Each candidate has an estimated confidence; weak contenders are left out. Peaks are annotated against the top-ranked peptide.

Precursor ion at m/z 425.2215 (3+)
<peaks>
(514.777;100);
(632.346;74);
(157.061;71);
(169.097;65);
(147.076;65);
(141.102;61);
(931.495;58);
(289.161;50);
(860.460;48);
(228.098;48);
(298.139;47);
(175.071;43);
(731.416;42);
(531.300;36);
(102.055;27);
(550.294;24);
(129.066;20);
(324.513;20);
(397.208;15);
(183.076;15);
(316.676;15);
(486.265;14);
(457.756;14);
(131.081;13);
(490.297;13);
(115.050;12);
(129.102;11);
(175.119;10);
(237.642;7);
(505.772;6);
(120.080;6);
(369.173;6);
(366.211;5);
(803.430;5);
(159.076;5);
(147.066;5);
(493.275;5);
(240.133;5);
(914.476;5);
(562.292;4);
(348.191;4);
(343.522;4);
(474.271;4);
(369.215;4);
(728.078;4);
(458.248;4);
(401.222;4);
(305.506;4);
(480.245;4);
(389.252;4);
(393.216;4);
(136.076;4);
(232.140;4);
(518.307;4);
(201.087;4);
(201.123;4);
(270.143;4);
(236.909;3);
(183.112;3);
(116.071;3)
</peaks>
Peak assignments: 175.12 (y1), 232.14 (y2), 289.16 (y3), 531.30 (y4), 632.35 (y5), 316.68 (y5++), 731.42 (y6), 366.21 (y6++), 860.46 (y7), 931.50 (y8), 514.78 (y9++), 343.52 (y9+++), 550.29 (y10++), 175.07 (b2), 914.48 (y8-NH3), 505.77 (y9-H2O++), 157.06 (b2-H2O), 228.10 (b3-H2O), 147.08 (a2), 115.05 (GG internal), 131.08 (SA-CO internal), 141.10 (AP-CO internal), 159.08 (SA internal), 169.10 (AP internal), 183.08 (AE-H2O internal), 183.11 (VT-H2O internal), 201.09 (AE internal), 201.12 (VT internal), 240.13 (APA internal), 298.14 (PAE internal), 369.17 (APAE internal), 397.21 (PAEV internal), 102.06 (E immonium)
Putative peptide: SSAPAEVTK[GG]GGR
Chance of being right: 99%
Mods: a diglycine remnant of ubiquitin on K9 | Chemical formula: C51H88N18O20 | Monoisotopic mass: 1272.6422 Da | Precursor error: +0.3 ppm | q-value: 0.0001 | Observed mass: 1272.643 Da | Order not shown by the fragments: none

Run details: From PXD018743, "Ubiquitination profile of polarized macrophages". The sample was taken from Mus musculus. Recorded for this sample: material: macrophages; treatment: lipopolysaccharide; extract: K-ε-GG ubiquitin remnant peptide enrichment. enzyme=trypsin. Instrument: Q Exactive; fragmentation: HCD.